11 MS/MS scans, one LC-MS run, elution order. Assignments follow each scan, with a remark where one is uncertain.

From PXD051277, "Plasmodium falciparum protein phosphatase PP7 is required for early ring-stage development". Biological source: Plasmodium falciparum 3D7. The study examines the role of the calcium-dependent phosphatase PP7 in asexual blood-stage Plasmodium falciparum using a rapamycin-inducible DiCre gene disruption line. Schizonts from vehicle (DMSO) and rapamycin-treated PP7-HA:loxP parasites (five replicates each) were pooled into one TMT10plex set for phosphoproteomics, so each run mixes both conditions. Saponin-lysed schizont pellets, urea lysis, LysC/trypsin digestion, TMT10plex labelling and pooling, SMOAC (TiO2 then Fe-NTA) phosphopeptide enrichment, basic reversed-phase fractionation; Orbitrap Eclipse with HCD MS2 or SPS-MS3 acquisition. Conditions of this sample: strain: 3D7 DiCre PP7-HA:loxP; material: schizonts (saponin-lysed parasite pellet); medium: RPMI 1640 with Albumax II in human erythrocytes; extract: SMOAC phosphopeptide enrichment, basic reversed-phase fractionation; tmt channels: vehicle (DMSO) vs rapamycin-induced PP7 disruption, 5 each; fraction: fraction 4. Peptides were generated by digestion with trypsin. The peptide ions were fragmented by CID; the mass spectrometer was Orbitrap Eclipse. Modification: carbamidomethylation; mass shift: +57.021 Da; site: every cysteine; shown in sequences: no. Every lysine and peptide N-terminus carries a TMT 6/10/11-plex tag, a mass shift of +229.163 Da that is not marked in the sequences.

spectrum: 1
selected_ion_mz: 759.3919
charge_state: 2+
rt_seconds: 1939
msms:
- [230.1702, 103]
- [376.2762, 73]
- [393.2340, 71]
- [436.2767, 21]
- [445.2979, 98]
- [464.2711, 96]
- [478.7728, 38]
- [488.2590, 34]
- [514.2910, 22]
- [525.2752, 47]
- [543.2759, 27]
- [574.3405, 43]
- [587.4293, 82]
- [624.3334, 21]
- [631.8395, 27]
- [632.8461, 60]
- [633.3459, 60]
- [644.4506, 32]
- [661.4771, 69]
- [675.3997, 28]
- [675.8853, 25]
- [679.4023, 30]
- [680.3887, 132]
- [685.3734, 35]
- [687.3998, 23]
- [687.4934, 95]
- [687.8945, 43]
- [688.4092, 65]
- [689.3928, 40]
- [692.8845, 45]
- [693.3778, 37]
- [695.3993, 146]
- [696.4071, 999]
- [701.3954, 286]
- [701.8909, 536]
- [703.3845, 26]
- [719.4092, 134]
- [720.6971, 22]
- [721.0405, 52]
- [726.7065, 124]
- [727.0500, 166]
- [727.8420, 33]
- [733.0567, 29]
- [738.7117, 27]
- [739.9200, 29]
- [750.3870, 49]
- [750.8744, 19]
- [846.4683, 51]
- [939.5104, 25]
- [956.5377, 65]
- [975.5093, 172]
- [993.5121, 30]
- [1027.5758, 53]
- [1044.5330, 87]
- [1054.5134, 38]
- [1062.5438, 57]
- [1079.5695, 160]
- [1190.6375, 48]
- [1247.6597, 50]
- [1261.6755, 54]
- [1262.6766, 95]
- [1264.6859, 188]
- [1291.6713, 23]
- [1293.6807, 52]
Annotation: 230.1702 [tag ion] | 376.2762 [y1] | 393.2340 [b1] | 436.2767 [a2] | 445.2979 [y2-H3PO4] | 464.2711 [b2] | 478.7728 [y6-H3PO4²⁺] | 488.2590 [b6²⁺] | 514.2910 [y7-H3PO4²⁺] | 543.2759 [y2] | 574.3405 [y3-H3PO4] | 703.3845 [y4-H3PO4] | 750.3870 [prec-H2O²⁺] | 750.8744 [prec-NH3²⁺] | 846.4683 [b5] | 956.5377 [y6-H3PO4] | 975.5093 [b6] | 1027.5758 [y7-H3PO4] | 1044.5330 [b7-H3PO4] | 1054.5134 [y6]
Sequences that fit:
  YAPREES(+79.97)K, 0.99

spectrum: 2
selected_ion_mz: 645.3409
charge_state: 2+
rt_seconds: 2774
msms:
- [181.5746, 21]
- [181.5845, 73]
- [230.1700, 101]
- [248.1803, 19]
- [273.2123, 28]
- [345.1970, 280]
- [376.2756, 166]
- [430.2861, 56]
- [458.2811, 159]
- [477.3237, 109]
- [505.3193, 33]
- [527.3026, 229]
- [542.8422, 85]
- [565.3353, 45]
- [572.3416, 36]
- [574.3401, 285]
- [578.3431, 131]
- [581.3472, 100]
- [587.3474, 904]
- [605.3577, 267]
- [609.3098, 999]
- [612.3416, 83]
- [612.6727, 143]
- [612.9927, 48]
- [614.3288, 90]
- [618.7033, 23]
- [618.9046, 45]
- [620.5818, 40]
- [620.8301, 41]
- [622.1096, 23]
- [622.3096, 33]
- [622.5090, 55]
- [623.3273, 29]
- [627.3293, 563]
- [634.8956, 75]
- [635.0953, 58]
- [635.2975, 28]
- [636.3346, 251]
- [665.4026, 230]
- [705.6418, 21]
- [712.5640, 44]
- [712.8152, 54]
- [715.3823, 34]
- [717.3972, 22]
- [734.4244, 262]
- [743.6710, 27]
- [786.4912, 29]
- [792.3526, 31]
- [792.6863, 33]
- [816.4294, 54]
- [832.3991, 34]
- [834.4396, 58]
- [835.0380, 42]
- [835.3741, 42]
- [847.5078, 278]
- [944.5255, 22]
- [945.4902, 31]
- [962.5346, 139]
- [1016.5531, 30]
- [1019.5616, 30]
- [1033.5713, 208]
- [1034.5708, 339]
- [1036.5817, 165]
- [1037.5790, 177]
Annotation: 230.1700 [tag ion] | 345.1970 [b1] | 376.2756 [y1] | 430.2861 [a2] | 458.2811 [b2] | 477.3237 [y2] | 527.3026 [b3-H3PO4] | 614.3288 [b4-H3PO4] | 636.3346 [prec-H2O²⁺] | 665.4026 [y4] | 715.3823 [b5-H3PO4] | 734.4244 [y5-H3PO4] | 816.4294 [b6-H3PO4] | 832.3991 [y5] | 847.5078 [y6-H3PO4] | 945.4902 [y6]
Sequences that fit:
  DLS(+79.97)STTK, 0.99

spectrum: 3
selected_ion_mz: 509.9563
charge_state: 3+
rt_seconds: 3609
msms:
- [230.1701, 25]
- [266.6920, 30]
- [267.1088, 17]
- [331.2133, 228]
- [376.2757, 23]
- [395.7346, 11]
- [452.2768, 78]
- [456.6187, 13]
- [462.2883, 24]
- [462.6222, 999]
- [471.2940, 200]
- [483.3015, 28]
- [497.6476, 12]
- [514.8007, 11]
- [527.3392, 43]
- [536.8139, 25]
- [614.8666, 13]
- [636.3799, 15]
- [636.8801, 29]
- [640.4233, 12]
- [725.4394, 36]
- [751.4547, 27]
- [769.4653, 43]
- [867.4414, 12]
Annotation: 230.1701 [tag ion] | 266.6920 [y2²⁺] | 331.2133 [y3²⁺] | 376.2757 [y1] | 395.7346 [y4²⁺] | 452.2768 [y5²⁺] | 527.3392 [b3-H3PO4] | 640.4233 [b4-H3PO4] | 769.4653 [b5-H3PO4] | 867.4414 [b5]
Sequences that fit:
  LTT(+79.97)LEERK, 0.55
  LT(+79.97)TLEERK, 0.40

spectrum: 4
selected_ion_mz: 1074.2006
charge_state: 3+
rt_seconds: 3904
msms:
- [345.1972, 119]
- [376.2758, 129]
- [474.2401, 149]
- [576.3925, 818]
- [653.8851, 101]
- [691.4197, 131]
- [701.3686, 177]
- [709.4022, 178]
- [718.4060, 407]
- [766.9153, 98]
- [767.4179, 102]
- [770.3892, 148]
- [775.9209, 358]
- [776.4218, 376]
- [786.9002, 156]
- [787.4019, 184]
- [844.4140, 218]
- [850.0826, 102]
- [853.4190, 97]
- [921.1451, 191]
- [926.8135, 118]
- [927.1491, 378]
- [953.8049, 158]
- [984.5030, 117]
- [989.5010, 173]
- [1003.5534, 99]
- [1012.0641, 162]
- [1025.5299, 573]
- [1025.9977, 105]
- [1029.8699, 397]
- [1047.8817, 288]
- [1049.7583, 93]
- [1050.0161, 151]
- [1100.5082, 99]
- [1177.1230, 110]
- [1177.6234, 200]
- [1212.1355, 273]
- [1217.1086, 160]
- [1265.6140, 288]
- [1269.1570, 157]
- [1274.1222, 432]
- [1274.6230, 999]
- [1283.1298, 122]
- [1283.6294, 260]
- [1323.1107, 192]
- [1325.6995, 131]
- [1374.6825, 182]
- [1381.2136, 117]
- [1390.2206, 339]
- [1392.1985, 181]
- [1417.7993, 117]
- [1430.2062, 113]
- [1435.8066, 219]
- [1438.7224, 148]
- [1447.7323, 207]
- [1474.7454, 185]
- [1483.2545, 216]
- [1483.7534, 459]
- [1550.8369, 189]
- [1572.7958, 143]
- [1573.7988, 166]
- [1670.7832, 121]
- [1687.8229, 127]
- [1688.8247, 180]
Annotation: 345.1972 [b1] | 376.2758 [y1] | 474.2401 [b2] | 576.3925 [y3] | 653.8851 [y7²⁺] | 691.4197 [y4] | 701.3686 [b4] | 709.4022 [y8-H2O²⁺] | 718.4060 [y8²⁺] | 766.9153 [y9-H2O²⁺] | 767.4179 [y9-H2O²⁺ M+1] | 770.3892 [b5-H3PO4] | 775.9209 [y9²⁺] | 776.4218 [y9²⁺ M+1] | 786.9002 [b10-H3PO4²⁺] | 787.4019 [b10-H3PO4²⁺ M+1] | 844.4140 [b11-H3PO4²⁺] | 1003.5534 [y11-NH3²⁺] | 1012.0641 [y11²⁺] | 1100.5082 [b8-H3PO4] | 1177.1230 [y14²⁺] | 1177.6234 [y14²⁺ M+1] | 1274.1222 [b16-H3PO4²⁺] | 1274.6230 [b16-H3PO4²⁺ M+1] | 1323.1107 [b16²⁺] | 1417.7993 [y8-H2O] | 1430.2062 [y18-NH3²⁺] | 1435.8066 [y8] | 1550.8369 [y9] | 1572.7958 [b10-H3PO4] | 1573.7988 [b10-H3PO4 M+1] | 1670.7832 [b10] | 1687.8229 [b11-H3PO4] | 1688.8247 [b11-H3PO4 M+1]
Sequences that fit:
  DEINS(+79.97)SNEKDDEEKEDSLK, 0.90
  DEINSS(+79.97)NEKDDEEKEDSLK, 0.05

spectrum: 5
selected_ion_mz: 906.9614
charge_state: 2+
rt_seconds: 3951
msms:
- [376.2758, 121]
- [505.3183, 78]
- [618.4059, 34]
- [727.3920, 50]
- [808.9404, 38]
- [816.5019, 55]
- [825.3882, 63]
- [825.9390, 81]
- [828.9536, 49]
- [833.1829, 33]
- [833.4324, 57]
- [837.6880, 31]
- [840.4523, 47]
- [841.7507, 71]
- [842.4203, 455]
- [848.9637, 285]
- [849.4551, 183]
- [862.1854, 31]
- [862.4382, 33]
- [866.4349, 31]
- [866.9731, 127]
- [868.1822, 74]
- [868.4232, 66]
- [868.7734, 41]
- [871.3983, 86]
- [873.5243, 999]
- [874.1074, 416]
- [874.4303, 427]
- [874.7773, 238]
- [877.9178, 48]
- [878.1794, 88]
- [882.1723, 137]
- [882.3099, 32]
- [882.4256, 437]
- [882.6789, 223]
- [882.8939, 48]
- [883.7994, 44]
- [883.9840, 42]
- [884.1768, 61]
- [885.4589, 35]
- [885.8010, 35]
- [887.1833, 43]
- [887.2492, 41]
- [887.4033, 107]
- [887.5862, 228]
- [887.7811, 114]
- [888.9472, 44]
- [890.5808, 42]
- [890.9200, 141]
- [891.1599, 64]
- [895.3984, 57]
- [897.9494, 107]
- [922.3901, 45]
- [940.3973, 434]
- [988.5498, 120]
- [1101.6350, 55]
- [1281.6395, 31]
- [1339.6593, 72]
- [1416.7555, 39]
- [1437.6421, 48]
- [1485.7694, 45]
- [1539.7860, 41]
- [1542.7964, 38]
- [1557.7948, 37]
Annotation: 376.2758 [y1] | 505.3183 [y2] | 618.4059 [y3] | 727.3920 [b5-H3PO4] | 816.5019 [y5] | 842.4203 [b6-H3PO4] | 873.5243 [y6] | 897.9494 [prec-H2O²⁺] | 922.3901 [b6-H2O] | 940.3973 [b6] | 988.5498 [y7] | 1101.6350 [y8] | 1339.6593 [b11-H3PO4] | 1416.7555 [y11] | 1437.6421 [b11]
Sequences that fit:
  S(+79.97)NSNIDGPTIEK, 0.90
  SNS(+79.97)NIDGPTIEK, 0.10

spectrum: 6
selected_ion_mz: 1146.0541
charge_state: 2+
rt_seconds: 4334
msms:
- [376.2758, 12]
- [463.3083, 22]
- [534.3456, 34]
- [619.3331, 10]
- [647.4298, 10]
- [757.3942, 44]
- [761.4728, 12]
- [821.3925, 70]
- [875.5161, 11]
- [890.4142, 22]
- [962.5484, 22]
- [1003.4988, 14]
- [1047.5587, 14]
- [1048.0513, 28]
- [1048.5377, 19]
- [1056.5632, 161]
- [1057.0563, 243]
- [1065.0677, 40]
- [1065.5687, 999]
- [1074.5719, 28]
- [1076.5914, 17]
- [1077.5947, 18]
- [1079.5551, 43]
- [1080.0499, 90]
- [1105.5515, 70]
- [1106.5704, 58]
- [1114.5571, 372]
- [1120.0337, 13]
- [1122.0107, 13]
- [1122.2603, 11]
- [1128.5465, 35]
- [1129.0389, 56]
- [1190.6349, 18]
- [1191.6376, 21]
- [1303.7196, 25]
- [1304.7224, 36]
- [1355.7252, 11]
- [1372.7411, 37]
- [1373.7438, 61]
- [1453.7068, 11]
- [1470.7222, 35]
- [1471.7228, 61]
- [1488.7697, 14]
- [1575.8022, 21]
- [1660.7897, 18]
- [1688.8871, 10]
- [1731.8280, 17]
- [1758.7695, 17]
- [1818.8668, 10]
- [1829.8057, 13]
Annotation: 376.2758 [y1] | 463.3083 [y2] | 534.3456 [y3] | 619.3331 [b3] | 647.4298 [y4] | 757.3942 [b5-CH4SO] | 761.4728 [y5] | 821.3925 [b5] | 875.5161 [y6] | 890.4142 [b6-H3PO4] | 962.5484 [y7] | 1003.4988 [b7-H3PO4] | 1076.5914 [y8] | 1077.5947 [y8 M+1] | 1190.6349 [y9] | 1191.6376 [y9 M+1] | 1303.7196 [y10] | 1304.7224 [y10 M+1] | 1372.7411 [y11-H3PO4] | 1373.7438 [y11-H3PO4 M+1] | 1470.7222 [y11] | 1471.7228 [y11 M+1]
Sequences that fit:
  EM(+15.99)LSDS(+79.97)LNNSNNIASK, 0.90

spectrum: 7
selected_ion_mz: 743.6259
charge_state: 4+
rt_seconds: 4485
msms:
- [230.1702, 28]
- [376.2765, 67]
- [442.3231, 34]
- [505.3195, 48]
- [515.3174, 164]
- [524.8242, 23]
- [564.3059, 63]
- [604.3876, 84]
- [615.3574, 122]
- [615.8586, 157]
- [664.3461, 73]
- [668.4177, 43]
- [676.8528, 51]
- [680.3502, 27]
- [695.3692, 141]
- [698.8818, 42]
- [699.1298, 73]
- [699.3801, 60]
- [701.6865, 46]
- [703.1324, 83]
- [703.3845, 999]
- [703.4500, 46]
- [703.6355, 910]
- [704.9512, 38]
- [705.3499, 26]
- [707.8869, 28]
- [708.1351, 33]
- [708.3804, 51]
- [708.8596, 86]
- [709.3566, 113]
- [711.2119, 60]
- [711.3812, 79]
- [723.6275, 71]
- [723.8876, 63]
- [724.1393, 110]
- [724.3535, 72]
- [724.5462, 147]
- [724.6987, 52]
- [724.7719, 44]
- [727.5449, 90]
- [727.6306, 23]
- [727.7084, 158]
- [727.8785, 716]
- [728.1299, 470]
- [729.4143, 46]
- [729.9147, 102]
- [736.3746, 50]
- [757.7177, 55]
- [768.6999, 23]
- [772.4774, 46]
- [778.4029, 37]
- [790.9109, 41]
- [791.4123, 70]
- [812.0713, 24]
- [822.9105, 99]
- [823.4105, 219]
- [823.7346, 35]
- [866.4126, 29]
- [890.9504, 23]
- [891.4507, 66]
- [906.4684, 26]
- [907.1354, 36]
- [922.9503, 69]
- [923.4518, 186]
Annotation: 230.1702 [tag ion] | 376.2765 [y1] | 442.3231 [b2] | 505.3195 [y2] | 515.3174 [y7-H3PO4²⁺] | 564.3059 [y7²⁺] | 604.3876 [y3] | 615.3574 [y9-H3PO4²⁺] | 615.8586 [y9-H3PO4²⁺ M+1] | 664.3461 [y9²⁺] | 668.4177 [b4] | 703.4500 [y4] | 708.8596 [b10²⁺] | 709.3566 [b10²⁺ M+1] | 727.6306 [prec-CH4SO⁴⁺] | 729.4143 [y11-H3PO4²⁺] | 768.6999 [y17³⁺] | 772.4774 [y5-H3PO4] | 778.4029 [y11²⁺] | 822.9105 [b12²⁺] | 922.9503 [b14²⁺]
Sequences that fit:
  IVPENSRM(+15.99)EDLDAETRS(+79.97)VVEK, 0.90
  IVPENSRM(+15.99)EDLDAET(+79.97)RSVVEK, 0.10

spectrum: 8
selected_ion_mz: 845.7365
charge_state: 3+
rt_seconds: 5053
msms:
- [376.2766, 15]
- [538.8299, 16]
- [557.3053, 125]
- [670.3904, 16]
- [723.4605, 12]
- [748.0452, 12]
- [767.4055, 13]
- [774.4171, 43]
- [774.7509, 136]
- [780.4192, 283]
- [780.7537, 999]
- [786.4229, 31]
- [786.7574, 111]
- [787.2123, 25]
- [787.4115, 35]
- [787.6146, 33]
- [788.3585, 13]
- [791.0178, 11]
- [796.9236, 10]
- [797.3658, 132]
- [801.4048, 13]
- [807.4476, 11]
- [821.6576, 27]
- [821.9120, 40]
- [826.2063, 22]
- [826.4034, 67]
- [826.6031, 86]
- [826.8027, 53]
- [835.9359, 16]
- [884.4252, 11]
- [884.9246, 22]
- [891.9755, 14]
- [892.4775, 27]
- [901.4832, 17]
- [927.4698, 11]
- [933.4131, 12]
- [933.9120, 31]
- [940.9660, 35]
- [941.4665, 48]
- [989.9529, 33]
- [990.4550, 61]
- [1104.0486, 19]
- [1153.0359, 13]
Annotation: 538.8299 [b6-H3PO4²⁺] | 557.3053 [y5] | 670.3904 [y6] | 807.4476 [y7] | 884.4252 [b11-H3PO4²⁺] | 884.9246 [b11-H3PO4²⁺ M+1] | 933.4131 [b11²⁺] | 940.9660 [b12-H3PO4²⁺] | 941.4665 [b12-H3PO4²⁺ M+1] | 989.9529 [b12²⁺] | 990.4550 [b12²⁺ M+1]
Sequences that fit:
  KSVS(+79.97)FSS(+79.97)EEEHIPVEGR, 0.30
  KS(+79.97)VSFSS(+79.97)EEEHIPVEGR, 0.25
  KSVSFS(+79.97)S(+79.97)EEEHIPVEGR, 0.25

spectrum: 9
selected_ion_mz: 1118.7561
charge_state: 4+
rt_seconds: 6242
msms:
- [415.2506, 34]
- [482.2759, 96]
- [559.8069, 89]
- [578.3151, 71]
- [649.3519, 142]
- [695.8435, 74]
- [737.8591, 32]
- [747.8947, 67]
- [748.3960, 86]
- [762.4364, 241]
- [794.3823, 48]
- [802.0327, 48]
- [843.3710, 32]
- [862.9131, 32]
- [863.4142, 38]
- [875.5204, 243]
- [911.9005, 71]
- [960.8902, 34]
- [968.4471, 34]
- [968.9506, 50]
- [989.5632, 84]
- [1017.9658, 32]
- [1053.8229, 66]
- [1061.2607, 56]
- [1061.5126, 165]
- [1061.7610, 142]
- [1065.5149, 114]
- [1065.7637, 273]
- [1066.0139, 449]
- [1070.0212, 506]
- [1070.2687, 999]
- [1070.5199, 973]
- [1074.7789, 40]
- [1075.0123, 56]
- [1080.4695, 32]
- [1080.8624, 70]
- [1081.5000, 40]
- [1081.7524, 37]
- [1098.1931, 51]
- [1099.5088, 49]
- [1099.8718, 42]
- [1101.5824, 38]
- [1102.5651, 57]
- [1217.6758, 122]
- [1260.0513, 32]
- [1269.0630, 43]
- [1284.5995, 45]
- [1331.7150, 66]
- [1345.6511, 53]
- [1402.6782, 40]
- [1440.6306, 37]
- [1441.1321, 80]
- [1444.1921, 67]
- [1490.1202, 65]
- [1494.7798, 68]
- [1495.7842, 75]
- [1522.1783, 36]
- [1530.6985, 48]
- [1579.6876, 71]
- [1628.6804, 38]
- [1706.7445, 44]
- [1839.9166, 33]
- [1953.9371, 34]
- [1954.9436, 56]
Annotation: 415.2506 [b2] | 482.2759 [y6²⁺] | 578.3151 [b3] | 649.3519 [b4] | 695.8435 [y10-H3PO4²⁺] | 762.4364 [b5] | 843.3710 [y12-H3PO4²⁺] | 875.5204 [b6] | 911.9005 [y13-H3PO4²⁺] | 960.8902 [y13²⁺] | 968.4471 [y14-H3PO4²⁺] | 968.9506 [y14-H3PO4²⁺ M+1] | 989.5632 [b7] | 1101.5824 [b8-NH3] | 1217.6758 [b9] | 1331.7150 [b10] | 1440.6306 [y22-H3PO4²⁺] | 1441.1321 [y22-H3PO4²⁺ M+1] | 1494.7798 [b11] | 1495.7842 [b11 M+1] | 1953.9371 [b15] | 1954.9436 [b15 M+1]
Sequences that fit:
  NAYALINEVNYSQEDEQEVIHNT(+79.97)NS(+79.97)EDETSNRK, 0.75
  NAYALINEVNYSQEDEQEVIHNT(+79.97)NSEDETS(+79.97)NRK, 0.10

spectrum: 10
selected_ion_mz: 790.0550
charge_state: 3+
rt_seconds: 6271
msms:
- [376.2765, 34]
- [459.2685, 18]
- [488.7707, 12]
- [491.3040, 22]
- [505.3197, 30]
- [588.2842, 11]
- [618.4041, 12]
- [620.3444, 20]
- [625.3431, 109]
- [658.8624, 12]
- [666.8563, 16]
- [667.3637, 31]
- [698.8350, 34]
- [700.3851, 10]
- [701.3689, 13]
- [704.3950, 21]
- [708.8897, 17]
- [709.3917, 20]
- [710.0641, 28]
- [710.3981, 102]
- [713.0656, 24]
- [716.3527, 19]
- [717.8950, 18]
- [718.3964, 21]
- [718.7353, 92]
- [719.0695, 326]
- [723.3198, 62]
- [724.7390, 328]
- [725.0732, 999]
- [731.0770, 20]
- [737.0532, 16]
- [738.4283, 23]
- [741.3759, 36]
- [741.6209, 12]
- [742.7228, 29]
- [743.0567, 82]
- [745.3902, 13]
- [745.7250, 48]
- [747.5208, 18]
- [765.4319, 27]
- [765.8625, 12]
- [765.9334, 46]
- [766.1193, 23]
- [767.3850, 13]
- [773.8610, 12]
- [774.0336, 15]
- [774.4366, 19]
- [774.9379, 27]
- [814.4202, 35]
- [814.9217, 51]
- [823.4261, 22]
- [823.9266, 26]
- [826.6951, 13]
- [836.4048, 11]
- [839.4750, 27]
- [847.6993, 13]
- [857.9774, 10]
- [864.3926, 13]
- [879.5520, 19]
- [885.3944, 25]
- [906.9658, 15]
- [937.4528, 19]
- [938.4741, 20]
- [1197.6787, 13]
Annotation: 459.2685 [y5] | 488.7707 [y10-H3PO4²⁺] | 625.3431 [y7-H3PO4] | 666.8563 [y13-H3PO4²⁺] | 716.3527 [b10²⁺] | 717.8950 [b11-H3PO4²⁺] | 718.3964 [b11-H3PO4²⁺ M+1] | 723.3198 [y7] | 738.4283 [y8-H3PO4] | 774.4366 [b12-H3PO4²⁺] | 774.9379 [b12-H3PO4²⁺ M+1] | 814.4202 [b12-H2O²⁺] | 814.9217 [b12-H2O²⁺ M+1] | 823.4261 [b12²⁺] | 823.9266 [b12²⁺ M+1] | 836.4048 [y8] | 839.4750 [y9-H3PO4] | 937.4528 [y9] | 938.4741 [b6]
Sequences that fit:
  IIVTS(+79.97)DENLHTLPS(+79.97)GAVGR, 0.50
  IIVT(+79.97)SDENLHTLPS(+79.97)GAVGR, 0.40

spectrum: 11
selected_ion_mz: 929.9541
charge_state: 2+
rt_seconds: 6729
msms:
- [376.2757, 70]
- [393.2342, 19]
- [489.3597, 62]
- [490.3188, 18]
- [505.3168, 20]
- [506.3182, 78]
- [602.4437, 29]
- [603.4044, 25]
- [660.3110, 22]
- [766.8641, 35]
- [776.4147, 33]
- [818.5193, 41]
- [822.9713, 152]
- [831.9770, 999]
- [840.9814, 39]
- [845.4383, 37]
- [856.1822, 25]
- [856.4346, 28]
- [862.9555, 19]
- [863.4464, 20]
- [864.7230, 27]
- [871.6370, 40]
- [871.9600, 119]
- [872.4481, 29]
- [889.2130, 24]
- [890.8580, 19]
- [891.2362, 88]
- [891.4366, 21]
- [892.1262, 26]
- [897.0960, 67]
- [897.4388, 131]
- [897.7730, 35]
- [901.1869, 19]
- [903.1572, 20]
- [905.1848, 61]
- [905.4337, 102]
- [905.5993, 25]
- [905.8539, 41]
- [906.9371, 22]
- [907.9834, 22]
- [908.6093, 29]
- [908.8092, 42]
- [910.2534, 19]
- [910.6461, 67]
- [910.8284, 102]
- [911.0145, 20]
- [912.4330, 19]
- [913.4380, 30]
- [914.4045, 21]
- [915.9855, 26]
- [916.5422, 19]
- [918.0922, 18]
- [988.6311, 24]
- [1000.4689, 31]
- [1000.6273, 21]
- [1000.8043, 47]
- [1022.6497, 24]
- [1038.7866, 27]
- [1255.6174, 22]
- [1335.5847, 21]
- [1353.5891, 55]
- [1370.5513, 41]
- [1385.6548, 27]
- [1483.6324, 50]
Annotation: 376.2757 [y1] | 393.2342 [b1] | 489.3597 [y2] | 506.3182 [b2] | 602.4437 [y3] | 776.4147 [b5-H3PO4] | 818.5193 [y5] | 1255.6174 [y9-H3PO4] | 1335.5847 [y9-H2O] | 1353.5891 [y9] | 1370.5513 [b9] | 1385.6548 [b10-H3PO4] | 1483.6324 [b10]
Sequences that fit:
  YISNS(+79.97)S(+79.97)SEILK, 0.40
  YISNS(+79.97)SS(+79.97)EILK, 0.30
  YISNSS(+79.97)S(+79.97)EILK, 0.10
  YIS(+79.97)NSS(+79.97)SEILK, 0.10